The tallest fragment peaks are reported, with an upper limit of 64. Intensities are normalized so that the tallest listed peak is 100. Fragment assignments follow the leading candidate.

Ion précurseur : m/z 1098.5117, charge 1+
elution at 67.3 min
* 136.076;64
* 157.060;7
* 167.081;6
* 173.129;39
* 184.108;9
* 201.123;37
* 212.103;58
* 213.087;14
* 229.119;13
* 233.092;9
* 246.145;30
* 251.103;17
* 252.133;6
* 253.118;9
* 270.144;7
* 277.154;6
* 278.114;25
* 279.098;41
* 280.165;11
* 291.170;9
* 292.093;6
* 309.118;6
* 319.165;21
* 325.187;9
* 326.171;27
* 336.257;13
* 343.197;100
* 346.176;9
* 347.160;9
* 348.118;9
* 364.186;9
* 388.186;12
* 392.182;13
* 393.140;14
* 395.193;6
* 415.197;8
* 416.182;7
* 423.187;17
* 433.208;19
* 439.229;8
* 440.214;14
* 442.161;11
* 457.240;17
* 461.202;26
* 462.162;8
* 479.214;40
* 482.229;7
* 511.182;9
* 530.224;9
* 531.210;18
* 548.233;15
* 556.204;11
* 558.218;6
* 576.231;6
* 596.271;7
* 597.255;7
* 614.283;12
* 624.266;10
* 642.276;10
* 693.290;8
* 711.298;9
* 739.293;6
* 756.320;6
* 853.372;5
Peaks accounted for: y2 +NL at 246.145, y3 +P at 343.197, y4 +N at 457.240, b2 +SL at 201.123, b3 +Y at 364.186, b4 +D at 479.214, b5 +Y at 642.276, b6 +N at 756.320, b7 +P at 853.372, y3-18 at 325.187, y4-18 at 439.229, y4-17 at 440.214, b4-18 at 461.202, b5-18 at 624.266, b6-17 at 739.293, a2 at 173.129, a5 at 614.283, int(NP-28) at 184.108, int(NP) at 212.103, int(YD-28) at 251.103, int(LY) at 277.154, int(YN) at 278.114, int(YD) at 279.098, int(LYD) at 392.182, int(DYN) at 393.140, int(YDY) at 442.161, int(YDYN) at 556.204, immonium Y at 136.076
Possible identities: {"SLYDYNPNL": 0.99}
Mods: none; Elemental formula: C50H71N11O17; Error: +1.4 ppm; Intensity explained: 64%; Bonds covered: 6 of 8; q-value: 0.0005; Residues the ladder does not order: S1-L2, N8-L9

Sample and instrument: Taxon: Homo sapiens. Digestion: none; peptides measured without protease treatment. MS instrument: Orbitrap Fusion Lumos | fragmentation: HCD.